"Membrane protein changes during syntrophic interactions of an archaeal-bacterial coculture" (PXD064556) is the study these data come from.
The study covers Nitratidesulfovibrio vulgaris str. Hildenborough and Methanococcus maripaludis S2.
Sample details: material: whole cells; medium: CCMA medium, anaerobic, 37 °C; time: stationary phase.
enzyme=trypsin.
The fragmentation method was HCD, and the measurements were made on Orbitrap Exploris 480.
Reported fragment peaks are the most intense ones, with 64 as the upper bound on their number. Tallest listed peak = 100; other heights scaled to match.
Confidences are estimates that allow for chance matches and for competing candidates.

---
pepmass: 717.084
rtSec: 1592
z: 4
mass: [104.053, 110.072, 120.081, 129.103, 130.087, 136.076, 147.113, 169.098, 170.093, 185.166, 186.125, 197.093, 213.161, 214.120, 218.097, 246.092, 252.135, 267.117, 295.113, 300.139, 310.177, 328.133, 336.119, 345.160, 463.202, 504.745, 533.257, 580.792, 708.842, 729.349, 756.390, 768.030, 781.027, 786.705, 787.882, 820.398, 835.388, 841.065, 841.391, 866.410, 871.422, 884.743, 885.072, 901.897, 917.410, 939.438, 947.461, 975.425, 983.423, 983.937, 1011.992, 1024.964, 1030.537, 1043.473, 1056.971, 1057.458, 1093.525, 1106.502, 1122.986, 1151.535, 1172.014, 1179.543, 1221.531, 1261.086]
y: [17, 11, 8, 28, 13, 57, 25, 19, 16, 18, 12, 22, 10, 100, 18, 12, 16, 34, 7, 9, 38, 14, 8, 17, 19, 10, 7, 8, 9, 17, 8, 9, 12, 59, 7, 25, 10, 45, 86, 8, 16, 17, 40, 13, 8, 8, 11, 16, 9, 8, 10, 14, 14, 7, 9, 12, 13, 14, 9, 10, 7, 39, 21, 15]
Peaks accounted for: 147.113 is y1; 310.177 is y2; 756.390 is y6; 871.422 is y7; 504.745 is y8²⁺; 533.257 is y9²⁺; 1179.543 is y10; 787.882 is y15²⁺; 947.461 is y17²⁺; 1011.992 is y18²⁺; 1093.525 is y19²⁺; 729.349 is y19³⁺; 786.705 is y21³⁺; 1261.086 is y22²⁺; 841.065 is y22³⁺; 884.743 is y23³⁺; 214.120 is b2; 345.160 is b3; 129.103 is y1-H2O; 130.087 is y1-NH3; 197.093 is b2-NH3; 328.133 is b3-NH3; 186.125 is a2; 169.098 is internal PA; 218.097 is internal NM-CO; 246.092 is internal NM; 267.117 is internal MY-CO; 295.113 is internal MY; 336.119 is internal YGD; 104.053 is imm. M; 110.072 is imm. H; 120.081 is imm. F; 136.076 is imm. Y; 885.072 is y23³⁺+i
Match: VNMYGDYEYRPAVGANGHDEAFVYK
Probability: 99%
Could also be: -
Modifications: none; Calculated monoisotopic mass: 2864.2864 Da; Measured neutral mass: 2864.307 Da; Residues the ladder does not order: V1-N2, G5-D6, Y9-R10, P11-A15, E20-V23